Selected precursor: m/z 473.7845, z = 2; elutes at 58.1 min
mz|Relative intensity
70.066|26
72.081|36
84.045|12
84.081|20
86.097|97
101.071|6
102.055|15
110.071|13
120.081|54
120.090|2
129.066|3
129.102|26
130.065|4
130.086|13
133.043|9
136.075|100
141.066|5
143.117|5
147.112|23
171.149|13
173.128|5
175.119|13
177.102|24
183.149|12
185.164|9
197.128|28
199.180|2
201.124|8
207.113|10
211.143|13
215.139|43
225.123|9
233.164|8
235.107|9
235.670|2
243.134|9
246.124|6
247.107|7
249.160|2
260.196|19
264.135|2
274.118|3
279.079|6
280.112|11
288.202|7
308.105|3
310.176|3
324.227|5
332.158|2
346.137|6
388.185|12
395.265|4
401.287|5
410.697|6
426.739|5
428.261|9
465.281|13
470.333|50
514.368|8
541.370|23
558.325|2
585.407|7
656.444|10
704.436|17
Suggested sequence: ELYAPILK
How sure: 99%
Mods: none; Formula: C46H75N9O12; Cleavages seen: 5 of 7; Source protein: Phosphatidate cytidylyltransferase, mitochondrial (A0A7M7H3M4); Precursor neutral mass: 945.554 Da; Stretches of unproven order: E1-L2, P5-I6
Labelled peaks: y1 (147.112), y2 (260.196), y4 (470.333), y4^2+ (235.670), y5 (541.370), y6 (704.436), b2 (243.134), y1-H2O (129.102), y1-NH3 (130.086), b2-H2O (225.123), b3-H2O (388.185), a1 (102.055), a2 (215.139), int PI-CO (183.149), int YA-CO (207.113), int PI (211.143), int YA (235.107), int PIL (324.227), int YAP (332.158), int APIL (395.265), Imm-P (70.066), Imm-E-H2O (84.045), Imm-K-NH3 (84.081), Imm-L/I (86.097), Imm-Y (136.075)
Likely co-fragmented peptide: QYAALLLR (2+, m/z 474.29): y1 (175.119), y2 (288.202), y3 (401.287), y4 (514.368), y5 (585.407), y6 (656.444)

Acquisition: Sample from Nasonia vitripennis. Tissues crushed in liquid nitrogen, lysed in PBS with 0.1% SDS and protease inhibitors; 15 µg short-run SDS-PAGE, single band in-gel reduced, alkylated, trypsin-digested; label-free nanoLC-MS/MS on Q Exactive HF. Peptides were produced with trypsin as the protease. Acquisition was done on Q Exactive HF.